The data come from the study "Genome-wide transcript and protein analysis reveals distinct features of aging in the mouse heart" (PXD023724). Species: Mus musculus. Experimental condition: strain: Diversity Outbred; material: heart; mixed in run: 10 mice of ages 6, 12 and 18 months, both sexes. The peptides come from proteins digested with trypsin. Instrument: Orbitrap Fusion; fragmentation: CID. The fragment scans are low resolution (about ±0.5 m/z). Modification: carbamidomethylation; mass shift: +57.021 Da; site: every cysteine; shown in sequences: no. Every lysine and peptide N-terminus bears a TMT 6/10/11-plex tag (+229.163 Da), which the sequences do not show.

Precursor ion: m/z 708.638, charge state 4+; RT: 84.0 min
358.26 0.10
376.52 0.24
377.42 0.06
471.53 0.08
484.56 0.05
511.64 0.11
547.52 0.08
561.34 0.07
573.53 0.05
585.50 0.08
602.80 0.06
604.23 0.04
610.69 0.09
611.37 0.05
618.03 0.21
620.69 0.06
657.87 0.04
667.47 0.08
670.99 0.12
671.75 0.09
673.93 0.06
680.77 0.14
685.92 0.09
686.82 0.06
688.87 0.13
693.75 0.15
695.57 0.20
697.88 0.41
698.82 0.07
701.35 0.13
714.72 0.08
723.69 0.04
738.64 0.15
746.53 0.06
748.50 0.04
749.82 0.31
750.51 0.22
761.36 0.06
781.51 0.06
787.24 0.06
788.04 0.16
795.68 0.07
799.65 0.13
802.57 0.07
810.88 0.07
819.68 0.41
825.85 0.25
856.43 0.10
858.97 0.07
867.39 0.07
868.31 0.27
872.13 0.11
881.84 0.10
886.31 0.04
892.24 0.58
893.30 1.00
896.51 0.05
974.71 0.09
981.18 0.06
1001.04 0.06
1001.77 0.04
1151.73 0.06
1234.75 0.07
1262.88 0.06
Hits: no peptide assigned